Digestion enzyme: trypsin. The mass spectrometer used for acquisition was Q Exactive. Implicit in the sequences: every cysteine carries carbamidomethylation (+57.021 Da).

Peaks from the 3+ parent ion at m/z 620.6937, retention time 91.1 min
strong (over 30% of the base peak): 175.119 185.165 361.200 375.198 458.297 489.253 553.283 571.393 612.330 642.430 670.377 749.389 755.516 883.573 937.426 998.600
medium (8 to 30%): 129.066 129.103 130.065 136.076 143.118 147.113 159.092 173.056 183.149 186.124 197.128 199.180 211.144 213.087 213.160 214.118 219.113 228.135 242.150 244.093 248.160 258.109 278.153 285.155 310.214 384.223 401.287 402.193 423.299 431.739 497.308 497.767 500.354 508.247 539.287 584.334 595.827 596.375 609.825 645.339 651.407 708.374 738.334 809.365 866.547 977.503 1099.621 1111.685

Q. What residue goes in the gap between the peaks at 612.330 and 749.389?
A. Gap 137.059: histidine (H), residue mass 137.059.

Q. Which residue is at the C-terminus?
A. Arginine, written R.

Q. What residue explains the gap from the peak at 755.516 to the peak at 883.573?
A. The residue mass of glutamine (Q) is 128.059, which matches the gap of 128.057.

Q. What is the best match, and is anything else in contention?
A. NMRPIHLDQLAAVLLR [0.99]

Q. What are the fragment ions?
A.
- y1, 175.119
- internal PI-CO, 183.149
- internal PI, 211.144
- internal QL, 242.150
- internal DQ, 244.093
- b6 2+, 375.198
- internal QLAA, 384.223
- y3, 401.287
- b3, 402.193
- b7 2+, 431.739
- b8 2+, 489.253
- y4, 500.354
- b9 2+, 553.283
- y5, 571.393
- a5, 584.334
- b10 2+, 609.825
- b5, 612.330
- y6, 642.430
- b11 2+, 645.339
- b6, 749.389
- y7, 755.516
- y8-NH3, 866.547
- y8, 883.573
- b8, 977.503
- y9, 998.600
- y10, 1111.685
Probable second peptide in the scan: LVGGVAVINVGAATETEMK, charge 3, m/z 620.34; its peaks: y1 147.113, b2 213.160, y2 278.153, b6 497.308, y4 508.247, b7 596.375, y6 738.334, y9 937.426